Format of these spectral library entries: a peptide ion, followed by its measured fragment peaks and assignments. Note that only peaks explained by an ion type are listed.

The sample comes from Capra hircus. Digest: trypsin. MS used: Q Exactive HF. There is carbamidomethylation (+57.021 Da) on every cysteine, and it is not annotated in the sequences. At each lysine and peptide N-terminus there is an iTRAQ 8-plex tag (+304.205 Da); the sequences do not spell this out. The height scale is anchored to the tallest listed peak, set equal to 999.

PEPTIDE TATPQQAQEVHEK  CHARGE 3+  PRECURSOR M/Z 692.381
578.342 | 999 b3+
110.071 | 888 immonium H
451.315 | 886 y1+
226.119 | 464 PQ internal
717.416 | 416 y3+
580.360 | 408 y2+
560.332 | 406 b3-H2O+
477.292 | 384 b2+
101.071 | 333 immonium Q
359.214 | 328 y3++
354.178 | 317 PQQ internal
305.209 | 299 tag ion
803.457 | 252 b5+
406.257 | 237 b1+
200.103 | 146 QA internal
258.109 | 131 QE internal
816.481 | 130 y4+
562.348 | 126 y2-H2O+
Confidence in the match: 0.99

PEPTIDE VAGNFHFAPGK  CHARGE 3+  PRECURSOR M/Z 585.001
110.071 | 999 immonium H
646.380 | 330 b4+
793.446 | 321 b5+
605.389 | 186 y3+
404.277 | 166 b1+
765.449 | 165 a5+
465.758 | 88 b6++
451.316 | 86 y1+
305.210 | 76 tag ion
475.314 | 65 b2+
508.338 | 64 y2+
257.141 | 56 FH-CO internal
676.424 | 46 y4+
532.336 | 44 b3+
303.200 | 38 y3++
285.135 | 36 FH internal
823.494 | 32 y5+
226.118 | 26 APG internal
Confidence in the match: 0.99